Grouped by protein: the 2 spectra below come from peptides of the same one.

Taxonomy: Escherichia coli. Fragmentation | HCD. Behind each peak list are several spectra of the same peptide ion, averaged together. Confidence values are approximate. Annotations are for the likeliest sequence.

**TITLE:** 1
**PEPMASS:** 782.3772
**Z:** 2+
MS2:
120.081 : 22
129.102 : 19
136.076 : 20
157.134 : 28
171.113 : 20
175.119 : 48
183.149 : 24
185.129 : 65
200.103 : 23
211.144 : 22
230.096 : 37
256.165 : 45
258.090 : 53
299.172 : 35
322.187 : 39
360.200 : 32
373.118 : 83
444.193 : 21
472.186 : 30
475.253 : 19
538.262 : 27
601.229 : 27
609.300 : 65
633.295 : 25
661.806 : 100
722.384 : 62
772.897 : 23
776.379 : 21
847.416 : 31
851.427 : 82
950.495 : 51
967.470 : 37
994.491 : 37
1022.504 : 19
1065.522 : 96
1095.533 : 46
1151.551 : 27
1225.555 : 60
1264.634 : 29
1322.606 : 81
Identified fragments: 175.119 y1, 322.187 y2, 538.262 y4, 609.300 y5, 722.384 y6, 851.427 y7, 950.495 y8, 1065.522 y9, 1225.555 y10, 1322.606 y11, 661.806 y11^2+, 157.134 internal IA-CO, 171.113 internal GI, 183.149 internal IP-CO, 185.129 internal IA, 211.144 internal IP, 230.096 internal PC[Carbamidomethyl]-CO, 258.090 internal PC[Carbamidomethyl], 373.118 internal PC[Carbamidomethyl]D, 472.186 internal PC[Carbamidomethyl]DV, 601.229 internal PC[Carbamidomethyl]DVE, 120.081 imm. F
Sequence: AGIPC[Carbamidomethyl]DVEIASEFR
P(correct): 0.99
Other contenders: -

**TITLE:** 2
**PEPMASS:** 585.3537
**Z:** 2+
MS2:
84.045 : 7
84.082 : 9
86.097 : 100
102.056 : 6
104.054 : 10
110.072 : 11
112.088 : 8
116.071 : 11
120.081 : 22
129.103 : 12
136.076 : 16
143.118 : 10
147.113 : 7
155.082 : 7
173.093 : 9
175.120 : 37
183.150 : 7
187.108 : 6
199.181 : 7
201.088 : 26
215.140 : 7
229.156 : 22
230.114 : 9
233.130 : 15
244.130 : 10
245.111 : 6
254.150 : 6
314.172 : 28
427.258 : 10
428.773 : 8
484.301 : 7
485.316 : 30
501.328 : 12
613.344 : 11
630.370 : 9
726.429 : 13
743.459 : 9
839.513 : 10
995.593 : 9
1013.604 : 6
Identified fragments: 175.120 y1, 501.328 y4, 630.370 y5, 743.459 y6, 428.773 y7^2+, 485.316 y8^2+, 201.088 b2, 314.172 b3, 427.258 b4, 995.593 b9, 484.301 y4-NH3, 613.344 y5-NH3, 173.093 a2, 84.045 imm. E-H2O, 86.097 imm. L/I, 102.056 imm. E, 112.088 imm. R-NH3
Sequence: AEILLEGLRR
P(correct): 0.99
Other contenders: -

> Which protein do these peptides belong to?
Glutamine--fructose-6-phosphate aminotransferase [isomerizing] (glmS, P17169).

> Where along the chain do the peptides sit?
AEILLEGLRR (14-23), AGIPCDVEIASEFR (319-332).

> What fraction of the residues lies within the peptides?
The protein has 609 residues and they cover 24 of them (4%).